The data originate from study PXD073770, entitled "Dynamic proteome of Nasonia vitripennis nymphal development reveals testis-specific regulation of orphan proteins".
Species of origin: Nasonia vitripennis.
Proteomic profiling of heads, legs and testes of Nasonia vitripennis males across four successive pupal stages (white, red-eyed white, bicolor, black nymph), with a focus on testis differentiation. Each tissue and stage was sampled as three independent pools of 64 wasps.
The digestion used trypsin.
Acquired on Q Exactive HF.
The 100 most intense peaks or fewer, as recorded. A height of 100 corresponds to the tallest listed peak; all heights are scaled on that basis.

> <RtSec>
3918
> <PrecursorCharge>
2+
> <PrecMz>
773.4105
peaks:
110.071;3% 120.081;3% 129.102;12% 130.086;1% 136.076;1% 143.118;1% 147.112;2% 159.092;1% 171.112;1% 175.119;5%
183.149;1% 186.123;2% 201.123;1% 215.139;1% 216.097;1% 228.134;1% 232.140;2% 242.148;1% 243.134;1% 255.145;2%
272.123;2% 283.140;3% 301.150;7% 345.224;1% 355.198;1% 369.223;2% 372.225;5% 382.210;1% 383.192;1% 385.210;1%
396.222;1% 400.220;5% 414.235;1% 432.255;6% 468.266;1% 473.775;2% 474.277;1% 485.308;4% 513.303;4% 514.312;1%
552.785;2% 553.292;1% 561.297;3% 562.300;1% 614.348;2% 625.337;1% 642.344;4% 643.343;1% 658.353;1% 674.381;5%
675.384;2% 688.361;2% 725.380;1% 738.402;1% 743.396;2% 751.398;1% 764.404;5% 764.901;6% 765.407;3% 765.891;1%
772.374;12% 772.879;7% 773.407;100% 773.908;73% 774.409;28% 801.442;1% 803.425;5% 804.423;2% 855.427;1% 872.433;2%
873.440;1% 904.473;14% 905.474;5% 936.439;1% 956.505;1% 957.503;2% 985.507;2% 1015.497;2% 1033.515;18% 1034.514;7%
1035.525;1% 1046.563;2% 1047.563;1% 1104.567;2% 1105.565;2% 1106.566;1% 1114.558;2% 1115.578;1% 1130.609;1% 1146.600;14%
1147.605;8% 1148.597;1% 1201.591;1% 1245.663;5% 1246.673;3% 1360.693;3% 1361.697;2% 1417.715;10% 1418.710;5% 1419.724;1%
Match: KGDVLETEIESLGR
Confidence: firm
PTMs: none; Theoretical neutral mass: 1544.8046 Da; Mass error: +1.2 ppm; Explained intensity: 83%; Bond coverage: 13 of 13; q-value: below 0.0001; Protein: Fumarylacetoacetase-like C-terminal domain-containing protein (A0A7M7LK11); Position in protein: 308-321; Taxon: Nasonia vitripennis; Residues whose order the peaks leave open: none
Fragment matches:
143.118: int LG-CO
171.112: int LG
175.119: y1+
186.123: b2+
201.123: int SL
215.139: int LE-CO
232.140: y2+
243.134: int LE
272.123: int GDV
283.140: b3-H2O+
301.150: b3+
345.224: y3+
372.225: a4+
382.210: b4-H2O+
383.192: b4-NH3+
385.210: int GDVL
400.220: b4+
432.255: y4+
485.308: a5+
513.303: b5+
561.297: y5+
562.300: y5+ isotope
614.348: a6+
642.344: b6+
643.343: b6+ isotope
674.381: y6+
675.384: y6+ isotope
725.380: b7-H2O+
743.396: b7+
764.404: p-H2O++
764.901: p-NH3++
765.407: p-NH3++ isotope
773.407: p++
773.908: p++ isotope
774.409: p++ 2nd isotope
803.425: y7+
804.423: y7+ isotope
872.433: b8+
873.440: b8+ isotope
904.473: y8+
905.474: y8+ isotope
1015.497: y9-H2O+
1033.515: y9+
1034.514: y9+ isotope
1035.525: y9+ 2nd isotope
1114.558: b10+
1146.600: y10+
1147.605: y10+ isotope
1201.591: b11+
1245.663: y11+
1246.673: y11+ isotope
1360.693: y12+
1361.697: y12+ isotope
1417.715: y13+
1418.710: y13+ isotope
1419.724: y13+ 2nd isotope